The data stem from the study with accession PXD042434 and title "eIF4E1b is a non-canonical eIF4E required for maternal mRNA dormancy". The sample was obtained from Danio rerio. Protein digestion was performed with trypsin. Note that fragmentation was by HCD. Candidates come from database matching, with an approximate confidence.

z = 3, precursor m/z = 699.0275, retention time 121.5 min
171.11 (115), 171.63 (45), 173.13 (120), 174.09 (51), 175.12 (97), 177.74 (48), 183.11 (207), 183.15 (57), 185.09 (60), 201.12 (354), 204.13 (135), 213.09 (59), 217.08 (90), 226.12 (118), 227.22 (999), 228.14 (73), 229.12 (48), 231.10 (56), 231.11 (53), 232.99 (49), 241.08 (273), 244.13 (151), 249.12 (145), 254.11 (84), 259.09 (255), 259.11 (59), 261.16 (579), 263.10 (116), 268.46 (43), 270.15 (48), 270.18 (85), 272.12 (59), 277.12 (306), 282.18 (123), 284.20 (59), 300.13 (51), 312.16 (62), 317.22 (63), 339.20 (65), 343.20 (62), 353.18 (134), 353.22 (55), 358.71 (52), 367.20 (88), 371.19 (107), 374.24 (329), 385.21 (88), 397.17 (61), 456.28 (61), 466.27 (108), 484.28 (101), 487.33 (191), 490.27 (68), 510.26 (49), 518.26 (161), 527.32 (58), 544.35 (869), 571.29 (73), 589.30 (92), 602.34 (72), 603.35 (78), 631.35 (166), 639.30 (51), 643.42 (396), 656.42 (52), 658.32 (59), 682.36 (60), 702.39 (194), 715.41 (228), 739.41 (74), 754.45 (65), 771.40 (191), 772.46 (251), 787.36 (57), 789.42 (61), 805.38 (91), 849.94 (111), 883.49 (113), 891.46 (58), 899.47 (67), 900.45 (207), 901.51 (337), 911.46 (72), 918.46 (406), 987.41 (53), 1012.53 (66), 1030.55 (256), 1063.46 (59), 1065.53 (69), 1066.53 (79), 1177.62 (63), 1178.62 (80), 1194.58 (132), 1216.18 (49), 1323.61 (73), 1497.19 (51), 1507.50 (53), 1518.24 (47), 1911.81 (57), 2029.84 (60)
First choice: LPSSVFASEFEEEVGLLNK
Posterior probability: 90%
Other possibilities: LSPSVFASEFEEEVGLLNK (prob. 5%)
Chemical formula: C95H147N21O32
Theoretical neutral mass: 2094.0521 Da
Precursor error: +4.1 ppm
Explained intensity: 65%
Backbone bonds with an ion: 14 of 18
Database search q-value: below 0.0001
From protein: Protein LTV1 homolog (ltv1, Q5U3J8)
Taxon: Danio rerio
Neutral mass: 2094.061 Da
Residues the ladder does not order: L1-S4, N18-K19
Peak assignments for the first candidate: 171.11 is internal GL | 183.15 is a2 | 185.09 is internal PS | 201.12 is internal EV-CO | 217.08 is internal SE | 228.14 is internal LN | 229.12 is internal EV | 231.10 is internal EE-CO | 241.08 is internal EE-H2O | 244.13 is y2-NH3 | 249.12 is internal EF-CO | 254.11 is internal PSS-H2O | 259.09 is internal EE | 259.11 is internal EF-H2O | 261.16 is y2 | 270.18 is a3 | 272.12 is internal PSS | 277.12 is internal EF | 284.20 is internal GLL | 367.20 is b4-H2O | 371.19 is internal PSSV | 374.24 is y3 | 385.21 is b4 | 456.28 is a5 | 466.27 is b5-H2O | 484.28 is b5 | 487.33 is y4 | 518.26 is internal PSSVF | 527.32 is y5-NH3 | 544.35 is y5 | 589.30 is internal PSSVFA | 603.35 is a6 | 631.35 is b6 | 643.42 is y6 | 702.39 is b7 | 754.45 is y7-H2O | 771.40 is b8-H2O | 772.46 is y7 | 789.42 is b8 | 883.49 is y8-H2O | 900.45 is b9-H2O | 901.51 is y8 | 918.46 is b9 | 1012.53 is y9-H2O | 1030.55 is y9 | 1065.53 is b10 | 1066.53 is b10 13C | 1177.62 is y10 | 1178.62 is y10 13C | 1194.58 is b11 | 1323.61 is b12